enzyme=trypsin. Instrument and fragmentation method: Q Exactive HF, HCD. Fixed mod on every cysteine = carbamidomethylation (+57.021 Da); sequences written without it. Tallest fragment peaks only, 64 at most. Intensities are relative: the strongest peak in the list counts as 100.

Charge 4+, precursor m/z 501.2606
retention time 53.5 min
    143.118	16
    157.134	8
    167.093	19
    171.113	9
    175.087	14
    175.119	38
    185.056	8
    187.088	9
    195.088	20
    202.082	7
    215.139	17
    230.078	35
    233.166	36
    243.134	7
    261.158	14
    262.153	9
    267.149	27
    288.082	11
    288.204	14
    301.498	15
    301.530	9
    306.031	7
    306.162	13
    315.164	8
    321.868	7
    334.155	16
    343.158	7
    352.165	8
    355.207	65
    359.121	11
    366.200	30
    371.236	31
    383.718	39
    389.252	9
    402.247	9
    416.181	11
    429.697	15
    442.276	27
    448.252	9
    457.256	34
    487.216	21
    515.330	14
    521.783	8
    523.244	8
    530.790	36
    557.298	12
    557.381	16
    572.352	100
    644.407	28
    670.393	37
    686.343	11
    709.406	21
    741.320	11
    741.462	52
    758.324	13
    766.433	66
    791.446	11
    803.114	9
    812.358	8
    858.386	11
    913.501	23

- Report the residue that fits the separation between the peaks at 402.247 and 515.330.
  Taking the difference yields 113.083, in agreement with leucine or isoleucine (L/I), residue mass 113.084.

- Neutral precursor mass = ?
  (m/z − 1.00728) × 4 = 2001.013 Da.

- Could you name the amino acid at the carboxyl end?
  That is arginine (R).

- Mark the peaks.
  y1 +R 175.12
y2 +I 288.20
y3 +N 402.25
y4 +L 515.33
y5 +G 572.35
y6 +H 709.41
y6^2 355.21
y7 +G 766.43
y7^2 383.72
y8 +F 913.50
y8^2 457.26
y9^2 +F 530.79
b2 +DN 230.08
b3 +L 343.16
b7 758.32
b8-17 812.36
a2 202.08
a3 315.16
internal-GL-28 143.12
internal-GH-28 167.09
internal-GL 171.11
internal-GH 195.09
internal-LF-28 233.17
internal-LF 261.16
internal-DGD 288.08
internal-FFG 352.17
internal-DGDA 359.12
internal-KDGD 416.18

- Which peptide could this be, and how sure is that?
  DNLKDGDALFFGHGLNIR - 0.99

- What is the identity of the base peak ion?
  The peak at m/z 572.352 is y5: the last 5 residues (GLNIR), charge 1+.